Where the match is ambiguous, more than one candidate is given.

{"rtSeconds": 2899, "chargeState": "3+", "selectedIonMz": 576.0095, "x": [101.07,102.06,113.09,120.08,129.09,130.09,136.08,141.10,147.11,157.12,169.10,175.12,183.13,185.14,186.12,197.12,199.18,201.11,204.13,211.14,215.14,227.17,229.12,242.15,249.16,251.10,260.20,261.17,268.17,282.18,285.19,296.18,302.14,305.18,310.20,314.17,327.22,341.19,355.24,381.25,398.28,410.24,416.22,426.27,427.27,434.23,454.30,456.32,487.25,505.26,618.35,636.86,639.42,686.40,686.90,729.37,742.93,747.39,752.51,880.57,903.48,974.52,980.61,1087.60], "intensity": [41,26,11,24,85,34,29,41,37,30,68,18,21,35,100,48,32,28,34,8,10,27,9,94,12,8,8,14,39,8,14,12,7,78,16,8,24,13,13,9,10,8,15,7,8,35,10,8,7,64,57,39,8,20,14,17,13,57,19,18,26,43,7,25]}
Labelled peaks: 147.11 -> y1 +K; 204.13 -> y2 +G; 305.18 -> y3 +T; 434.23 -> y4 +E; 505.26 -> y5 +A; 618.35 -> y6 +L; 747.39 -> y7 +E; 903.48 -> y9 +GV; 974.52 -> y10 +A; 1087.60 -> y11 +L; 636.86 -> y12^2 +K(+57.02); 686.40 -> y13^2 +V; 742.93 -> y14^2 +L; 242.15 -> b3 +GAL; 355.24 -> b4 +L; 454.30 -> b5 +V; 639.42 -> b6 +K(+57.02); 752.51 -> b7 +L; 880.57 -> b9 +AG; 130.09 -> y1-17; 186.12 -> y2-18; 416.22 -> y4-18; 487.25 -> y5-18; 729.37 -> y7-18; 101.07 -> a2; 229.12 -> internal-VE; 285.19 -> internal-VK(+57.02); 302.14 -> internal-AET; 314.17 -> internal-ELA; 398.28 -> internal-LVK(+57.02); 427.27 -> internal-K(+57.02)LAG; 102.06 -> imm E
Possible identities:
- GALLVK(+57.02)LAGVELAETGK [90%]
Modified residues: carbamidomethylation on K6
Elemental formula: C77H136N20O24
Calculated mass: 1725.0036 Da
Error: +1.8 ppm
Backbone bonds with an ion: 14 of 16
Protein's organism: Homo sapiens
Neutral mass: 1725.007 Da

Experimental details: The material is from Homo sapiens. Sample details: strain: U2OS; material: cells; genotype: stable expression of 3xFlag-tagged C3orf33; treatment: anti-Flag affinity purification; medium: DMEM high glucose with 10% FBS; extract: anti-Flag bead eluate (3xFlag peptide competition). The digesting enzyme was trypsin. The spectra were recorded on Q Exactive.